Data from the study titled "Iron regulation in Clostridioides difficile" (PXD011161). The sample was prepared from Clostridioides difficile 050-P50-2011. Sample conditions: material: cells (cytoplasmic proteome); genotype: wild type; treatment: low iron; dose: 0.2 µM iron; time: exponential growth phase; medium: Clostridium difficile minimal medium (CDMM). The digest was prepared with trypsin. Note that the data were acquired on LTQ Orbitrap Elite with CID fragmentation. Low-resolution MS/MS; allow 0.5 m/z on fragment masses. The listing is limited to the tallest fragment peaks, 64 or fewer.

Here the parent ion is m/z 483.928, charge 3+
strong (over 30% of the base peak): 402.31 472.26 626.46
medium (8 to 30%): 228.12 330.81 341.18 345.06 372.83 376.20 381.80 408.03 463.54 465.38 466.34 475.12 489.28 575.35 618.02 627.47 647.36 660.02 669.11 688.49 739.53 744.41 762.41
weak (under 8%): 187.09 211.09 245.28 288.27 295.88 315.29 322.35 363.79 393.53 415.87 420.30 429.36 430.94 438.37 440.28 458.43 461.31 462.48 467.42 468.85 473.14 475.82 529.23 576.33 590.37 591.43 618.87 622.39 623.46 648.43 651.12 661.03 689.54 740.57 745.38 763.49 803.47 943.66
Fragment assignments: 472.26: b9-H2O++ or y4-NH3+ | 402.31: b7++ | 660.02: y12-H2O++ | 575.35: b5+ | 669.11: y12++ | 762.41: y7+ | 372.83: y7-H2O++ | 647.36: y6+ | 744.41: y7-H2O+ | 688.49: b6+ | 345.06: b6++ | 381.80: y7++ | 376.20: y3+ | 489.28: y4+ | 438.37: y8++ | 590.37: y5+ | 576.33: b5+ iso1 | 689.54: b6+ iso1 | 763.49: y7+ iso1 | 430.94: b8++ | 648.43: y6+ iso1 | 461.31: b4+ | 211.09: b2+ | 803.47: b7+
Ranking:
#1 IPHLNLN(+0.98)GTINDK	confident, 99%
Modifications: deamidation on N7
Formula: C63H104N18O21
Calculated mass: 1448.7623 Da
Intensity explained: 52%
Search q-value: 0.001
Measured neutral mass: 1448.762 Da